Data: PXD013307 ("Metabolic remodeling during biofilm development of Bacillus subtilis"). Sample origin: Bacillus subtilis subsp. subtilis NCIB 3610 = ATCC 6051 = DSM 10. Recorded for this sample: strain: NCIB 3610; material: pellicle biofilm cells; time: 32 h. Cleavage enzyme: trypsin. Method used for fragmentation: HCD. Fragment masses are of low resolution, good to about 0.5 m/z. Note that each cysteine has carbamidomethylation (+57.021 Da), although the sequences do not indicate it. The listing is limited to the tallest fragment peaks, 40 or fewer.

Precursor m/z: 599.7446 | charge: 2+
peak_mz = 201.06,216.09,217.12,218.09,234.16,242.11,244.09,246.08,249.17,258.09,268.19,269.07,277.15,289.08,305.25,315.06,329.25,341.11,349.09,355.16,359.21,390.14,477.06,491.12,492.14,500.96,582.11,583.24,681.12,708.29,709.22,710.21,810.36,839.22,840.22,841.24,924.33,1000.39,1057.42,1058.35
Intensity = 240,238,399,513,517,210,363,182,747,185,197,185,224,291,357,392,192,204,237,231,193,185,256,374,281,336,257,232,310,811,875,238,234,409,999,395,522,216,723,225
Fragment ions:
234.16 → y2
305.25 → y3
708.29 → y6
839.22 → y7
216.09 → y2-H2O
491.12 → b5 or y4
Putative peptide: AAGCMGCWASK (confident, 99%)
Mods: only the fixed ones
Monoisotopic mass: 1197.4729 Da
Error: +1.4 ppm
Explained intensity: 19%
Bond coverage: 4 of 10
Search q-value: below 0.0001
Residues the ladder does not order: A1-C4, G6-W8, S10-K11